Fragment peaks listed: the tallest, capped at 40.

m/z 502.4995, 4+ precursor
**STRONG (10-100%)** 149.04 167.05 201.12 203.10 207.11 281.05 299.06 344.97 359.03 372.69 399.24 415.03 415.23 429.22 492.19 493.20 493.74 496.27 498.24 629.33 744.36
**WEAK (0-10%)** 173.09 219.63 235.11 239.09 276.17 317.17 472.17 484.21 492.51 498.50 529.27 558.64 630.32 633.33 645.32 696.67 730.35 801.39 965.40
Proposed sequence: RNKTEDLEATSEHFKTT 0.90
Modifications: none | Formula: C84H135N25O32 | Matched intensity: 26% | Backbone bonds with an ion: 8 of 16 | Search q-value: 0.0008 | Protein: Vesicle-associated membrane protein 8 (VAMP8, Q9BV40) | Residues: 45-61 | Measured neutral mass: 2005.969 Da | Order not shown by the fragments: R1-K3, T4-E5, T10-E12, F14-T17
Marked peaks: y2-H2O at 203.10 | y5 2+ at 317.17 | b6 2+ at 372.69 | b3 at 399.24 | b7 2+ at 429.22 | b8 2+ at 493.74 | y4 at 496.27 | precursor-NH3 4+ at 498.24 | b9 2+ at 529.27 | b5 at 629.33 | y5 at 633.33 | b6 at 744.36

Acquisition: Sample origin: Homo sapiens. Sample conditions: material: blood serum; clinical group: healthy; extract: endogenous peptides (below 10 kDa ultrafiltrate, C18 desalted). Measurement was carried out with no protease digestion. Spectrometer: Q Exactive HF.